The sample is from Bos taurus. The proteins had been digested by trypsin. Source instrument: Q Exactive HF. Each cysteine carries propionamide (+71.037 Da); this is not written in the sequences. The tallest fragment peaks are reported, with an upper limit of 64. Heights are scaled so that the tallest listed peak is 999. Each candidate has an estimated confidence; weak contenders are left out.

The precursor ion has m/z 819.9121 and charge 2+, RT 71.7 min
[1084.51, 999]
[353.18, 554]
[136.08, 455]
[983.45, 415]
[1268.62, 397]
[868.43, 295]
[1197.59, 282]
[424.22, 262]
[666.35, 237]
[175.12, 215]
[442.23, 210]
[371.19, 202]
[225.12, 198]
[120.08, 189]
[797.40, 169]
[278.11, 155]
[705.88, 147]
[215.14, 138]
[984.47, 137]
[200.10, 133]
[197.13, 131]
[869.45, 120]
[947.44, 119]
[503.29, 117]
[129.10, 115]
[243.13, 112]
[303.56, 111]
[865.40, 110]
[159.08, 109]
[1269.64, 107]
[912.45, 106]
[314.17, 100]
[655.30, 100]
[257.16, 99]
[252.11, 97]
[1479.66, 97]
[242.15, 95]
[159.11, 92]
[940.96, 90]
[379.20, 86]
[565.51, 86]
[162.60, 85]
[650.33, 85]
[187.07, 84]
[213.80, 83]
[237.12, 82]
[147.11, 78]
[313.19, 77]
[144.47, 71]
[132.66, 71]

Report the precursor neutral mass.
1637.810 Da, obtained as 2 × (m/z − 1.00728).

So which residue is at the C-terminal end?
Arginine (R).

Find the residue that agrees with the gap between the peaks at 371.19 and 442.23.
They sit 71.04 apart, and that matches alanine (A) (residue mass 71.04).

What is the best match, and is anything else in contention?
1. ELQALTDAMYTNLR: 99%

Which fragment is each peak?
136.08 immonium Y; 175.12 y1; 200.10 internal QA; 215.14 a2; 225.12 b2-H2O; 242.15 internal LQ; 243.13 b2; 313.19 internal LQA; 353.18 b3-H2O; 371.19 b3; 424.22 b4-H2O; 442.23 b4; 503.29 y4; 666.35 y5; 797.40 y6; 868.43 y7; 1084.51 y9; 1197.59 y10; 1268.62 y11

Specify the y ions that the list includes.
y1, y4, y5, y6, y7, y9, y10 and y11.